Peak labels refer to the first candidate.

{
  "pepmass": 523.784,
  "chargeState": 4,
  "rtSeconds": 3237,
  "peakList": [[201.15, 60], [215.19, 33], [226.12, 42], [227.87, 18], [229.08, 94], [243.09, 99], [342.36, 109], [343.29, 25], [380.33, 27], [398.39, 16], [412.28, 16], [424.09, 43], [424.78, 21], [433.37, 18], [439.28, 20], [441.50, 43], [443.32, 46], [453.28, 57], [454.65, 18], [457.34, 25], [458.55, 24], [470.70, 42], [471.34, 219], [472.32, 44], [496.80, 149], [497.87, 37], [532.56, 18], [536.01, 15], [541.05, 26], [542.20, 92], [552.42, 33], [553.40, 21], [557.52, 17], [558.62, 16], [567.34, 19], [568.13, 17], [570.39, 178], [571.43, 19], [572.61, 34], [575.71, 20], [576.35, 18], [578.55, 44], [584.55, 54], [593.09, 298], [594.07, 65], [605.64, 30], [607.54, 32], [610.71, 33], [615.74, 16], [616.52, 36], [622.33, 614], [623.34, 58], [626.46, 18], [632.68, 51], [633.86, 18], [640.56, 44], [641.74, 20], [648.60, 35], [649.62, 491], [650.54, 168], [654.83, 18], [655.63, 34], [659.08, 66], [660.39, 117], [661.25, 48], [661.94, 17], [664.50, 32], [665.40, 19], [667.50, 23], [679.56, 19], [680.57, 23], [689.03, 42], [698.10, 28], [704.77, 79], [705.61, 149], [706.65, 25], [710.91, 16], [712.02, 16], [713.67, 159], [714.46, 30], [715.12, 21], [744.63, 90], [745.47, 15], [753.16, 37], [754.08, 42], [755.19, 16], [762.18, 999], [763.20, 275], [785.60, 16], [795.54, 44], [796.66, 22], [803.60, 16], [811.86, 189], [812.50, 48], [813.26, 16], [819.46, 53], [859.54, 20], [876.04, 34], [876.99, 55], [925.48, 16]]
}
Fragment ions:
| m/z | ion |
|---|---|
| 705.61 | y12++ |
| 762.18 | y13++ |
| 457.34 | b4 |
| 229.08 | b4++ |
| 342.36 | b6++ or b3 |
| 570.39 | b5 or y9++ |
Leading candidate: RGQDLLGNVYFFDIPLPK
Certainty: 45%
Precursor neutral mass: 2091.107 Da

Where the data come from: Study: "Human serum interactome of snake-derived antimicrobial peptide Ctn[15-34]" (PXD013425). Sample source (organism): Homo sapiens. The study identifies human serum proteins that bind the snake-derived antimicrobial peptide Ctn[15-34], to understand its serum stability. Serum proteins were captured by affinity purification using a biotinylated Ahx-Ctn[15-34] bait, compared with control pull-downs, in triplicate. Digestion: trypsin. Instrument = LTQ Orbitrap Velos; fragmentation = CID. Low-resolution MS/MS; allow 0.5 m/z on fragment masses.